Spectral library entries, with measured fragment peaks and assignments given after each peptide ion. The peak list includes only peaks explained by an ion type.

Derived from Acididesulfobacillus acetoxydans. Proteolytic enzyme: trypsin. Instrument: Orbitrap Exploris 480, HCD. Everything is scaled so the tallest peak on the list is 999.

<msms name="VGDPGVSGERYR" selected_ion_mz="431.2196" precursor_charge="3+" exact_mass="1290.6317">
<mz_values>102.056 129.103 136.077 155.081 157.098 175.120 272.125 340.845 462.238 494.285 501.762 502.257 510.767 568.278 596.794 750.360</mz_values>
<intensity_values>27 179 27 20 43 68 31 80 86 21 30 54 999 27 153 29</intensity_values>
<ion>"Imm-E" "a(2)" "Imm-Y" "internal PG" "b(2)" "y(1)" "b(3)" "y(9)+++" "y(8)++" "y(3)" "y(9)-H2O++" "y(9)-NH3++" "y(9)++" "y(10)++" "y(11)++" "y(6)-NH3"</ion>
</msms>
Confidence: 99%

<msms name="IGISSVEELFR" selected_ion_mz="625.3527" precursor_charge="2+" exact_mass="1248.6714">
<mz_values>102.056 120.082 143.119 157.063 171.114 173.129 175.072 175.119 201.125 229.120 258.147 284.199 322.189 353.224 371.230 435.270 458.265 559.801 564.319 616.339 675.347 693.359 792.427 815.430 879.460 948.479 966.495 1079.587 1136.599</mz_values>
<intensity_values>22 46 141 20 161 39 38 114 79 18 65 49 35 24 29 74 19 23 88 29 24 293 193 26 427 67 999 107 425</intensity_values>
<ion>"Imm-E" "Imm-F" "a(2)" "internal SS-H2O" "b(2)" "internal IS-CO" "internal SS" "y(1)" "internal IS" "internal VE" "internal GIS" "b(3)" "y(2)" "b(4)-H2O" "b(4)" "y(3)" "b(5)" "y(10)-H2O++" "y(4)" "precursor-H2O++" "y(5)-H2O" "y(5)" "y(6)" "b(8)" "y(7)" "y(8)-H2O" "y(8)" "y(9)" "y(10)"</ion>
</msms>
Confidence: 90%

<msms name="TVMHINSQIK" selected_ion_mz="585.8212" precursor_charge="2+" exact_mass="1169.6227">
<mz_values>101.072 104.053 110.072 129.103 130.087 147.114 173.129 201.124 241.113 242.187 260.199 269.107 420.244 441.227 469.225 475.292 485.763 535.290 576.811 582.308 589.332 696.356 702.418 839.478 893.435 911.452 970.519 1024.542</mz_values>
<intensity_values>162 112 442 661 257 489 999 781 139 126 178 286 902 136 237 106 880 129 142 208 455 149 832 719 162 291 806 132</intensity_values>
<ion>"Imm-Q" "Imm-M" "Imm-H" "y(1)-H2O" "y(1)-NH3" "y(1)" "a(2)" "b(2)" "internal MH-CO" "y(2)-H2O" "y(2)" "internal MH" "y(7)++" "a(4)" "b(4)" "y(4)" "y(8)++" "y(9)++" "precursor-H2O++" "b(5)" "y(5)" "b(6)" "y(6)" "y(7)" "b(8)-H2O" "b(8)" "y(8)" "b(9)"</ion>
</msms>
Confidence: 99%